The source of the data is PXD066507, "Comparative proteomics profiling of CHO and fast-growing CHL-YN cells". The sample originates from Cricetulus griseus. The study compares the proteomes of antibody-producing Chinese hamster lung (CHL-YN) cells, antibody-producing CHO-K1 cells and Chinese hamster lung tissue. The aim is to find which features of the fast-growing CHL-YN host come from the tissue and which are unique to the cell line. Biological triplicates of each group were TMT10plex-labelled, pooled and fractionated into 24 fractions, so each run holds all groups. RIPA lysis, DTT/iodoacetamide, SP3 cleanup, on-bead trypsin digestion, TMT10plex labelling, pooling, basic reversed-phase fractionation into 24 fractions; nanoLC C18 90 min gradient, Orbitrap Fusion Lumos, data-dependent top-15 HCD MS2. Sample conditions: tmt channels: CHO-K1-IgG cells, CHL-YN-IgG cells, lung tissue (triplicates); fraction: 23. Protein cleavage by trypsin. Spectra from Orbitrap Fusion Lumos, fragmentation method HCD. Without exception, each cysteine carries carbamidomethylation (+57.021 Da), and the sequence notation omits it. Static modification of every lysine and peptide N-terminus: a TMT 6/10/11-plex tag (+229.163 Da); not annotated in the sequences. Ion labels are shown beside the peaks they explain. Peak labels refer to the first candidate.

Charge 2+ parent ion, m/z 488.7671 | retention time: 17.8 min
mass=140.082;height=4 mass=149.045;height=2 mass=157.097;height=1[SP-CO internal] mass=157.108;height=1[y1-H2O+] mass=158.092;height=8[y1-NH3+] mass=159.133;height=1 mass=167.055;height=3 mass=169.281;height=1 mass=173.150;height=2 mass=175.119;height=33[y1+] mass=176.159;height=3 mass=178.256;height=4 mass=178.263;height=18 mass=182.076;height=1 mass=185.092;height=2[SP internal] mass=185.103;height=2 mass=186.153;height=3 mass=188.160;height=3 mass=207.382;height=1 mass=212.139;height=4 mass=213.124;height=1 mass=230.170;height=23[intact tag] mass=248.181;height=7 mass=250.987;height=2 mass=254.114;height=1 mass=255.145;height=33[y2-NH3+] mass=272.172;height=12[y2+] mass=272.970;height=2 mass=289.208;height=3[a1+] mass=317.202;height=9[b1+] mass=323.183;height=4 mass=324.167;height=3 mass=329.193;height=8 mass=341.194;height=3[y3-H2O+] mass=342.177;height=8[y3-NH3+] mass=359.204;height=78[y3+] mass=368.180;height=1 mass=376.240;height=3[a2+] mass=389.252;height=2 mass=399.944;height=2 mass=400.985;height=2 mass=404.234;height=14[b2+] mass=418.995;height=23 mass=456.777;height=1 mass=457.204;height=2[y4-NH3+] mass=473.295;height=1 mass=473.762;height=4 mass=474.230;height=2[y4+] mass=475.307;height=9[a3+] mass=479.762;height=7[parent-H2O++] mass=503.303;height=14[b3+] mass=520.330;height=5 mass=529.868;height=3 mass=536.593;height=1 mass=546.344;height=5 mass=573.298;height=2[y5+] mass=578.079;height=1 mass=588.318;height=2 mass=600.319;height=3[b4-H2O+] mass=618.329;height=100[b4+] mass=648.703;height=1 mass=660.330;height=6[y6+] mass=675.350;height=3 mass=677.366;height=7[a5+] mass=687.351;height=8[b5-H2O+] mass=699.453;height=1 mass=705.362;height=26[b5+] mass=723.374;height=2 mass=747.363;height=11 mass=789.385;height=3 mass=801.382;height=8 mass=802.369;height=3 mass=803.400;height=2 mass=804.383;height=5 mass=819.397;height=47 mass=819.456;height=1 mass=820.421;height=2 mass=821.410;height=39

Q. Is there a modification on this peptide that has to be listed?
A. No, none.

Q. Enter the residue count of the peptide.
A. It contains 7 residues.

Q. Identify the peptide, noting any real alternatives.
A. SSVDSPR
How sure: 0.99

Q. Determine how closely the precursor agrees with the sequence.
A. We calculate m/z 488.7667, so the error is +0.9 ppm.

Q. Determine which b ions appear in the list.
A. b1, b2, b3, b4 and b5.

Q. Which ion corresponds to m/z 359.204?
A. The annotation at m/z 359.204 is y3+, which stands for the last 3 residues (SPR), charge 1+.